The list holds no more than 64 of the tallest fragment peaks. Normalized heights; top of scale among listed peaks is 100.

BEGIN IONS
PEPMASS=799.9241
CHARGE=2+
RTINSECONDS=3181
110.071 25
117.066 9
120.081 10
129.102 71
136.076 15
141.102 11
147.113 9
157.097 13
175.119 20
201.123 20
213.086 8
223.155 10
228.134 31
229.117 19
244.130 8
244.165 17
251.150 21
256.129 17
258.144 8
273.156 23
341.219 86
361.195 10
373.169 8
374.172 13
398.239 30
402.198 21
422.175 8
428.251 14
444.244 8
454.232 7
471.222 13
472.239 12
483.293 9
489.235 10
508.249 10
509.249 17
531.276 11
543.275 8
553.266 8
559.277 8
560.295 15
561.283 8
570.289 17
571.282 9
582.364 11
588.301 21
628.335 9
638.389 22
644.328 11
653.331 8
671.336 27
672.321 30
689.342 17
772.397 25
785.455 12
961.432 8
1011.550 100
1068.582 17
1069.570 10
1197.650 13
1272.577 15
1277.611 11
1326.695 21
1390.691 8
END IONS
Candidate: (cam)-SKESVPEFPLSPPK
Reliability: 70%
Other candidates: -
Ions assigned: a1+ 117.066; imm(F) 120.081; y1-H2O+ 129.102; y1+ 147.113; y2+ 244.165; b2-NH3+ 256.129; b2+ 273.156; y3+ 341.219; internal PEF 374.172; b3+ 402.198; y4+ 428.251; internal KESV 444.244; b4-H2O+ 471.222; b4+ 489.235; b5-H2O+ 570.289; b5+ 588.301; y6+ 638.389; internal PEFPLS 671.336; y7+ 785.455; y9+ 1011.550; y11+ 1197.650; y12+ 1326.695

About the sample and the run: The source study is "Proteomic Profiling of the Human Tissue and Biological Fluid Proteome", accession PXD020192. The sample was taken from Homo sapiens. Sample details: material: medulla oblongata; clinical group: normal. Proteins were cut into peptides with trypsin. Instrument: Q Exactive HF (fragmentation by HCD).